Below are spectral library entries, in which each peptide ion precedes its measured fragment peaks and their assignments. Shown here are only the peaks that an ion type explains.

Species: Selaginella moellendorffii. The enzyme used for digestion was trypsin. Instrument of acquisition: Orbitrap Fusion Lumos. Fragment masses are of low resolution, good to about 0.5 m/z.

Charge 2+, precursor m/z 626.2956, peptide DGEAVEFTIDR
290.30 4 y2
302.21 6 b3
355.31 4 b4-H2O
373.21 16 b4
403.36 8 y3
454.35 7 b5-H2O
472.35 28 b5
473.35 5 b5 isotope
486.45 3 y4-H2O
504.51 21 y4
505.52 5 y4 isotope
583.41 5 b6-H2O
601.44 19 b6
602.44 6 b6 isotope
651.51 37 y5
748.51 12 b7
749.55 5 b7 isotope
762.58 5 y6-H2O
780.59 100 y6
781.58 33 y6 isotope
831.57 3 b8-H2O
849.55 8 b8
850.53 3 b8 isotope
879.67 39 y7
880.66 16 y7 isotope
944.60 6 b9-H2O
945.62 3 b9-H2O isotope
950.68 27 y8
951.67 12 y8 isotope
962.66 3 b9
1077.68 3 b10
Assignment confidence: 99%

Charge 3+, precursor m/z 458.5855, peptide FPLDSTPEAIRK
217.29 4 a2
245.24 3 b2
357.49 17 y6++
409.87 100 y11+++
416.39 3 y3
451.42 11 y8++
487.45 7 y4
488.45 2 y4 isotope
509.07 16 y9++
565.64 81 y10++
614.22 61 y11++
616.53 3 y5
661.47 5 b6
662.52 2 b6 isotope
713.59 7 y6
714.55 3 y6 isotope
887.63 2 b8
888.62 1 b8 isotope
Assignment confidence: 99%

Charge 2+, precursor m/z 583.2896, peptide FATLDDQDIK
320.35 3 b3
548.42 13 b5
574.60 100 prec-H2O++
733.55 14 y6
734.54 6 y6 isotope
846.67 6 y7
906.65 3 b8
947.68 18 y8
948.65 5 y8 isotope
1018.67 3 y9
Assignment confidence: 95%

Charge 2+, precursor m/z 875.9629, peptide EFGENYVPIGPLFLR
702.61 11 y6
722.54 16 b6-H2O
723.57 8 b6-H2O isotope
740.55 6 b6
821.59 10 b7-H2O
822.55 21 b7-NH3
823.51 5 b7-NH3 isotope
839.49 38 b7
840.58 11 b7 isotope
912.82 100 y8
913.80 27 y8 isotope
1011.94 18 y9
1049.74 6 b9
Assignment confidence: 99%